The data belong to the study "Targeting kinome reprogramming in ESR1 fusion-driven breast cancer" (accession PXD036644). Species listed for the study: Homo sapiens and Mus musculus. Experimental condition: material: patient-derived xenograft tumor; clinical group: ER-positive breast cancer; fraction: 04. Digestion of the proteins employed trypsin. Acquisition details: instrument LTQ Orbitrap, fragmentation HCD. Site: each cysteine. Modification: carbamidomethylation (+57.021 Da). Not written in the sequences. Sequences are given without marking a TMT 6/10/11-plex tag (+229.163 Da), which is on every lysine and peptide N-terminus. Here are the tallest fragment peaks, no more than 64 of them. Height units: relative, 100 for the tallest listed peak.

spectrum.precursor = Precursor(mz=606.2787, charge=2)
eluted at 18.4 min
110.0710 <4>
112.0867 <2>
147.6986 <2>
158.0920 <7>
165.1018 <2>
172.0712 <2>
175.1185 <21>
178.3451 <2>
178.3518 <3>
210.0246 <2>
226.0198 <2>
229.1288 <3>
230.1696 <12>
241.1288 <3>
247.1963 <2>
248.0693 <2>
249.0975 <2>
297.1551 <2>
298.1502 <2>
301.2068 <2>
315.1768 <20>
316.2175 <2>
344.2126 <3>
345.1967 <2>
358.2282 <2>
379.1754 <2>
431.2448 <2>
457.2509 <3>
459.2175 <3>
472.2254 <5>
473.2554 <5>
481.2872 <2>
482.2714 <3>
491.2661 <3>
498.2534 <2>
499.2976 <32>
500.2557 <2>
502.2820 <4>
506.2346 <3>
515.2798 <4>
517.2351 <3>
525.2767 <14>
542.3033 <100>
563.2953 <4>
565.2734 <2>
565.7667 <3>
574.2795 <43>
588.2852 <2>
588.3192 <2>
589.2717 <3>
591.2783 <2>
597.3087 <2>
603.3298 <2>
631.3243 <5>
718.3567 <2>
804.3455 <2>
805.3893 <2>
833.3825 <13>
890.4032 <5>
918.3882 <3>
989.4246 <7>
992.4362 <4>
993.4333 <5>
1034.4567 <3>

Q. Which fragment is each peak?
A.
574.2795: parent-CH4SO²⁺
175.1185: y1
315.1768: y3-CH4SO
833.3825: b6
230.1696: cleaved tag
158.0920: y1-NH3
631.3243: b4
890.4032: b7
502.2820: b3
344.2126: b1
517.2351: y5-CH4SO
112.0867: imm(R-NH3)
431.2448: b2
804.3455: y8-CH4SO
379.1754: y3
603.3298: a4
316.2175: a1
805.3893: a6
718.3567: b5

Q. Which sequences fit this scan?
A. NSAESDGM(+15.99)R - 99%

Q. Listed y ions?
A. y1 and y3.

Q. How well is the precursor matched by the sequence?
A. We calculate m/z 606.2798, so the error is -1.9 ppm.